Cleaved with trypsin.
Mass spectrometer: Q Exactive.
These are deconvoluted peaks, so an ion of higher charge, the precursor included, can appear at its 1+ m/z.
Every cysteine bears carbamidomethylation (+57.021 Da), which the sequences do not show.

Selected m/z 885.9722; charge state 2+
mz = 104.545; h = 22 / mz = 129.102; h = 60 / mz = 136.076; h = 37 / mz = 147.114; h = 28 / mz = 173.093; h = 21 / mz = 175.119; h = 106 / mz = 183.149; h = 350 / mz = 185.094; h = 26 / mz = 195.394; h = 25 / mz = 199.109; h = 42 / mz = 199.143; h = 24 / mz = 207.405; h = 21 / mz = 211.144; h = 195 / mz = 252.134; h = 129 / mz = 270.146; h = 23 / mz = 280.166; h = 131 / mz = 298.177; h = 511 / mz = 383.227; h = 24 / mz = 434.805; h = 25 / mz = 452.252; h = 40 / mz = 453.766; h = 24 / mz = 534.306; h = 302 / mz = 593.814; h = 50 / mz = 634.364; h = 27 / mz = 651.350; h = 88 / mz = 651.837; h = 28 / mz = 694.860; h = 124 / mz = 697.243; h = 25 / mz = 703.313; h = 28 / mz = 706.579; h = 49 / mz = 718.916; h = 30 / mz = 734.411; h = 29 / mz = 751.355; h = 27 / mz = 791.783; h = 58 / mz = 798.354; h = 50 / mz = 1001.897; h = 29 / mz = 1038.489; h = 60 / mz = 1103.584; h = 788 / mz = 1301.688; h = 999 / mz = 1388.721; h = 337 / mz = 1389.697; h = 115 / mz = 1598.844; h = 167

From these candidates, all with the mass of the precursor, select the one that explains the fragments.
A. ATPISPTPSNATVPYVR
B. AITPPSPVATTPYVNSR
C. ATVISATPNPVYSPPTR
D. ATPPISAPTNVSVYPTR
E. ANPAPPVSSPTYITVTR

A
The matched b and y ions number 12 for A, 4 for B, 4 for C, 4 for D and 1 for E.

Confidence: 0.99
Peak labels: 136.076 = immonium Y | 173.093 = b2 | 175.119 = y1 | 183.149 = int PI-CO | 185.094 = int SP | 199.109 = int TP | 211.144 = int PI | 252.134 = b3-H2O | 270.146 = b3 | 280.166 = int PIS-H2O | 298.177 = int PIS | 383.227 = b4 | 452.252 = b5-H2O | 534.306 = y4 | 593.814 = y11-H2O^2+ | 651.350 = y12^2+ | 694.860 = y13^2+ | 734.411 = y6 | 1103.584 = y10 | 1301.688 = y12 | 1388.721 = y13 | 1598.844 = y15